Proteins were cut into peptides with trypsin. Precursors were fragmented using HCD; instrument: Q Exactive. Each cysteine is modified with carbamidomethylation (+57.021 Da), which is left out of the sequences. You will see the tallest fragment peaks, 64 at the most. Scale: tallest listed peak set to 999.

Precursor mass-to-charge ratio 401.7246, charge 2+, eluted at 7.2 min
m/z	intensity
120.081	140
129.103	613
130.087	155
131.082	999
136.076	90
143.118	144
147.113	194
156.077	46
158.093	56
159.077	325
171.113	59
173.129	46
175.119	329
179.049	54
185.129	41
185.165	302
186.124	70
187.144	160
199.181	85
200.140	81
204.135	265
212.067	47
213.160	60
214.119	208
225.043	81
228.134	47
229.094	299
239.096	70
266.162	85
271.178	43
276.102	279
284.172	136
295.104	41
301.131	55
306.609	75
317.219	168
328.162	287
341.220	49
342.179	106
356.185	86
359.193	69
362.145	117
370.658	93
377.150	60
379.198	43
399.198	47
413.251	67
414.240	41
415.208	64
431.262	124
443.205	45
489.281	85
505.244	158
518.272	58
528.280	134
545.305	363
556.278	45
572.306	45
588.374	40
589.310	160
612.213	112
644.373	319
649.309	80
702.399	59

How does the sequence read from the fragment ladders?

The precursor's neutral mass is 801.435 Da, given m/z 401.7246 and charge 2+.

y ladder from the C-terminus, baseline water + proton = 19.018:
y1 147.113: +128.095 = K
y2 204.135: +57.022 = G
y3 317.219: +113.084 = L/I
y4 431.262: +114.043 = N
y5 545.305: +114.043 = N
y6 644.373: +99.068 = V
Difference between MH+ and the last y ion: 158.07 = possibly A + S, or G + T (order not shown)

That gives <158.07>VNNLGK; these steps do not settle the rest. Leu and Ile weigh the same, so both are written L.

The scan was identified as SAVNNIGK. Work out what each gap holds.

Gap 158.07 -> SA (158.069)
Its calculated mass is 801.434 Da, and the precursor gives 801.435.

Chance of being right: 0.99
Peak labels:
mz,ion
147.113,y1+
204.135,y2+
317.219,y3+
431.262,y4+
545.305,y5+
644.373,y6+
159.077,b2+
129.103,y1-H2O+
130.087,y1-NH3+
186.124,y2-H2O+
413.251,y4-H2O+
414.240,y4-NH3+
528.280,y5-NH3+
131.082,a2+
328.162,int VNN
342.179,int NNI
399.198,int AVNN